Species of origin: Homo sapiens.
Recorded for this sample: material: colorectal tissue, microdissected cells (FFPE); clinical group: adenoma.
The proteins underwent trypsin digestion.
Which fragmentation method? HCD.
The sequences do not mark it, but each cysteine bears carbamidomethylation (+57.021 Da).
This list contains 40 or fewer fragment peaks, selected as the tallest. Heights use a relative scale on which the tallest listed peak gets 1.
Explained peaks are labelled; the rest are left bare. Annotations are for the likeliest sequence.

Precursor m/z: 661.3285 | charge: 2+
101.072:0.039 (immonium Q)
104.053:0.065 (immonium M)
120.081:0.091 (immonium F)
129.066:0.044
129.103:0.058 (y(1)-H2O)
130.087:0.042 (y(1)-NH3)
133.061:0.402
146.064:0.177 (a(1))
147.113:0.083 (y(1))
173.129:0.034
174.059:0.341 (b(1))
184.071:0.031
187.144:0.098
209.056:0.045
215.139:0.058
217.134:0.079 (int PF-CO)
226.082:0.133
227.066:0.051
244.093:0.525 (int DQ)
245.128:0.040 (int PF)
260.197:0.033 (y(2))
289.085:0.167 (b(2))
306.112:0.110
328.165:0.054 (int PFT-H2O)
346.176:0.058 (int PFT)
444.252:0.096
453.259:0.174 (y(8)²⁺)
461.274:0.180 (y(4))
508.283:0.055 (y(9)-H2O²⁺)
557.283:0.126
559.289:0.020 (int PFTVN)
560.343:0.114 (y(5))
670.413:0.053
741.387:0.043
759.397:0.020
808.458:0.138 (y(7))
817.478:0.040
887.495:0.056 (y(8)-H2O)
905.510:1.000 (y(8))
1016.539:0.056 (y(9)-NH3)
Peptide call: (+42.01)-MDQPFTVNSLK
Est. probability: 0.99
Molecular formula: C58H92N14O19S
Calculated mass: 1320.6384 Da
Backbone bonds with an ion: 8 of 10
Source protein: AMSH-like protease (STAMBPL1, Q96FJ0)
Location: 1-11
Organism: Homo sapiens
Residues the ladder does not order: F5-T6, N8-S9